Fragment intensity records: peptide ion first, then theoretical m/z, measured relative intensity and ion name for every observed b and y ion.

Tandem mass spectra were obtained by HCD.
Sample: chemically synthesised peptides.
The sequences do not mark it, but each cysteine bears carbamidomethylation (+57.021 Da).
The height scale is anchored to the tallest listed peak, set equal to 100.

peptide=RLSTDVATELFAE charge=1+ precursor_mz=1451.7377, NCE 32
458.2722 6 b4
573.2991 100 b5
672.3675 4 b6
973.4949 23 b9
1086.5790 5 b10
1233.6473 7 b11
1304.6844 10 b12

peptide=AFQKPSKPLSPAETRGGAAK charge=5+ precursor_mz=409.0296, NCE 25
147.1128 24 y1
219.1128 17 b2
319.8419 59 y10^3
330.6930 26 y7^2
347.1714 6 b3
348.8526 8 y11^3
395.2143 50 y8^2
418.8982 17 y13^3
430.7329 52 y9^2
479.2592 100 y10^2
522.7753 28 y11^2
522.9581 51 y16^3
542.8111 9 b10^2
565.6564 17 y17^3
579.3173 6 y12^2
608.3427 10 y18^3
608.6636 5 b18^3
627.8437 28 y13^2
660.3787 4 y7
789.4213 4 y8

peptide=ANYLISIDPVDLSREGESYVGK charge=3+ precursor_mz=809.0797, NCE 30
147.1128 7 y1
186.0873 46 b2
204.1343 18 y2
277.1526 12 y5^2
303.2027 9 y3
349.1506 76 b3
462.2347 29 b4
466.2660 3 y4
553.2980 5 y5
575.3188 6 b5
612.8146 4 y11^2
768.3887 92 y14^2
825.9021 34 y15^2
882.4442 24 y16^2
925.9601 100 y17^2
982.5022 72 y18^2
1039.0442 21 y19^2
1120.5759 8 y20^2
1224.6219 5 y11
1339.6488 5 y12
1535.7700 5 y14

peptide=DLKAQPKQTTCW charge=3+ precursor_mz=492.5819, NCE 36
205.0972 97 y1
229.1183 14 b2
278.6581 3 b5^2
357.2133 13 b3
365.1278 31 y2
428.2504 53 b4
455.2613 15 b8^2
505.7851 6 b9^2
556.3090 100 b5
653.3617 7 b6
781.4567 6 b7
909.5153 3 b8

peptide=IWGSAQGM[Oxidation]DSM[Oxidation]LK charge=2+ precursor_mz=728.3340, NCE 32
147.1128 17 y1
260.1969 15 y2
300.1707 92 b2
407.2323 12 y3
444.2242 7 b4
471.2070 8 y8^2
494.2643 33 y4
506.7255 2 y9^2
515.2612 6 b5
578.7523 5 y11^2
609.2913 19 y5
643.3198 5 b6
671.7919 25 y12^2
756.3267 9 y6
813.3481 70 y7
941.4067 22 y8
1012.4438 25 y9
1099.4758 17 y10
1156.4973 100 y11
1342.5767 5 y12

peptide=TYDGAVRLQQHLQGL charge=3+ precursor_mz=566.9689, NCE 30
132.1019 7 y1
189.1234 2 y2
265.1183 20 b2
317.1819 11 y3
380.1452 5 b3
430.2660 4 y4
508.2038 1 b5
546.8173 3 y9^2
567.3250 12 y5
596.3515 4 y10^2
631.8701 2 y11^2
635.3204 3 b11^2
660.3807 32 y12^2
691.8624 2 b12^2
695.3835 4 y6
717.8942 100 y13^2
755.8917 1 b13^2
784.4024 1 b14^2
799.4259 14 y14^2
823.4421 1 y7
936.5261 1 y8
1092.6272 1 y9
1132.5746 1 b10

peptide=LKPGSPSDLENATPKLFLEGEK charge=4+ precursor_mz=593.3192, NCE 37
147.1128 76 y1
242.1863 47 b2
290.6763 11 b6^2
333.1768 72 y3
339.2391 11 b3
462.2195 41 y4
482.2791 10 y8^2
483.2926 9 b5
530.8055 50 y9^2
550.3017 9 b16^3
575.3035 40 y5
581.3293 20 y10^2
629.9948 12 y17^3
673.8694 41 y12^2
722.3719 51 y6
738.3907 40 y13^2
782.4043 47 b8
835.4560 59 y7
852.4462 18 y15^2
895.9622 12 y16^2
963.5510 22 y8
1016.5153 14 y19^2
1060.6038 100 y9
1161.6514 16 y10

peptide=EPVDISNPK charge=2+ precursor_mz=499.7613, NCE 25
147.1128 8 y1
227.1026 2 b2
244.1656 26 y2
358.2085 12 y3
386.7136 20 y7^2
435.2400 12 y8^2
445.2405 100 y4
558.3246 41 y5
673.3515 72 y6
772.4199 25 y7

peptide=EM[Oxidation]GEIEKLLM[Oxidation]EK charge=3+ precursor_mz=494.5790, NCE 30
147.1128 11 y1
276.1554 5 y2
277.0853 3 b2
325.1831 3 y5^2
389.2306 7 y6^2
423.1908 9 y3
453.7519 7 y7^2
510.2939 23 y8^2
536.2748 16 y4
574.8152 3 y9^2
603.3259 100 y10^2
649.3589 15 y5
676.8436 4 y11^2
777.4539 7 y6
906.4965 6 y7
1019.5806 2 y8

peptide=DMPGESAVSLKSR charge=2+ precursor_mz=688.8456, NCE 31
175.1190 1 y1
247.0747 2 b2
262.1510 2 y2
344.1275 1 b3
390.2459 2 y3
401.1489 1 b4
424.2534 1 y8^2
488.7747 1 y9^2
503.3300 1 y4
517.2855 3 y10^2
530.1915 1 b5
565.8118 100 y11^2
590.3621 8 y5
617.2236 1 b6
631.3321 4 y12^2
689.4304 4 y6
760.4676 5 y7
847.4996 10 y8
976.5422 3 y9
1033.5636 8 y10
1130.6165 12 y11

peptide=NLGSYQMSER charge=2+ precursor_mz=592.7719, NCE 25
175.1190 9 y1
228.1343 35 b2
285.1557 6 b3
304.1616 3 y2
372.1878 4 b4
391.1936 8 y3
522.2341 12 y4
535.2511 1 b5
535.7504 7 y9^2
650.2927 17 y5
813.3560 17 y6
900.3880 18 y7
957.4095 100 y8

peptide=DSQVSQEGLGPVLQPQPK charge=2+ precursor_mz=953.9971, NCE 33
147.1128 13 y1
203.0663 8 b2
244.1656 62 y2
331.1248 30 b3
430.1932 15 b4
469.2769 100 y4
597.3355 10 y5
710.4196 18 y6
906.5407 41 y8
944.4319 8 b9
963.5622 67 y9
1076.6462 10 y10
1133.6677 41 y11
1262.7103 24 y12
1477.8009 21 y14

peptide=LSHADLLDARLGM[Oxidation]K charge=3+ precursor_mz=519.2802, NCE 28
147.1128 4 y1
201.1234 6 b2
338.1823 11 b3
346.1996 100 y6^2
351.1697 1 y3
403.7131 1 y7^2
409.2194 6 b4
433.2243 1 b8^2
460.2551 8 y8^2
464.2537 2 y4
516.7972 10 y9^2
524.2463 7 b5
574.3106 16 y10^2
603.3355 1 b11^2
609.8292 43 y11^2
631.8462 3 b12^2
637.3304 8 b6
678.3586 26 y12^2
691.3920 2 y6
705.3639 6 b13^2
721.8746 13 y13^2
750.4145 4 b7
806.4189 6 y7
865.4414 24 b8

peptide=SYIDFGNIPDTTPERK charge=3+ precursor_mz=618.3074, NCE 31
147.1128 14 y1
251.1026 46 b2
303.2139 5 y2
364.1867 5 b3
472.2458 34 y8^2
479.2137 4 b4
529.3093 17 y4
585.8093 5 y10^2
614.3200 16 y11^2
630.3569 4 y5
687.8542 19 y12^2
731.4046 16 y6
745.3677 27 y13^2
801.9097 24 y14^2
846.4316 9 y7
943.4843 100 y8
1056.5684 4 y9